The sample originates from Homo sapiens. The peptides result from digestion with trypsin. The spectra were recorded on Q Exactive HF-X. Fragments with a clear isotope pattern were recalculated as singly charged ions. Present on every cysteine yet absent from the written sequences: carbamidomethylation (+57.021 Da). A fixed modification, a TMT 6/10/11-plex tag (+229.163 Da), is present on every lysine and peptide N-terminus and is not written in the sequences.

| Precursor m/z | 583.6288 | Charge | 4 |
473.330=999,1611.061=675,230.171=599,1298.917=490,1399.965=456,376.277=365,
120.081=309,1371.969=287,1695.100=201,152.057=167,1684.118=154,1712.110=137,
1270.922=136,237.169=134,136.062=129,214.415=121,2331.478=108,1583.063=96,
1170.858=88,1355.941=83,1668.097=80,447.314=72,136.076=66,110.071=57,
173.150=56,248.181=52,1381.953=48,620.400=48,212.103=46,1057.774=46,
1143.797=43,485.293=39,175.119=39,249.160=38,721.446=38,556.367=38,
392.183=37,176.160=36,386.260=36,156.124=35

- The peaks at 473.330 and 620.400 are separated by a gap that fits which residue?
  Peak-to-peak difference 147.070; matches phenylalanine (F), residue mass 147.068.

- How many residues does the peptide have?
  Number of residues: 12.

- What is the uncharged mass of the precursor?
  Using (m/z − 1.00728) × 4, the mass is 2330.486 Da.

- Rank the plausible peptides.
  KIKLQTPNTFPK (confidence 99%)

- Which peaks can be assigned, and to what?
  376.277 -> y1 | 473.330 -> y2 | 237.169 -> y2++ | 620.400 -> y3 | 721.446 -> y4 | 1057.774 -> b3 | 1170.858 -> b4 | 1298.917 -> b5 | 1399.965 -> b6 | 1611.061 -> b8 | 1712.110 -> b9 | 1381.953 -> b6-H2O | 1270.922 -> a5 | 1371.969 -> a6 | 1583.063 -> a8 | 1684.118 -> a9 | 212.103 -> int. PN | 120.081 -> F immonium | 230.171 -> cleaved tag

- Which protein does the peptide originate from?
  Nucleolar and coiled-body phosphoprotein 1 (NOLC1, Q14978), residues 602 to 613.

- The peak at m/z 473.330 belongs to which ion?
  At m/z 473.330: y2, corresponding to the last 2 residues (PK), charge 1+.

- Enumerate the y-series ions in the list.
  y1, y2, y3 and y4.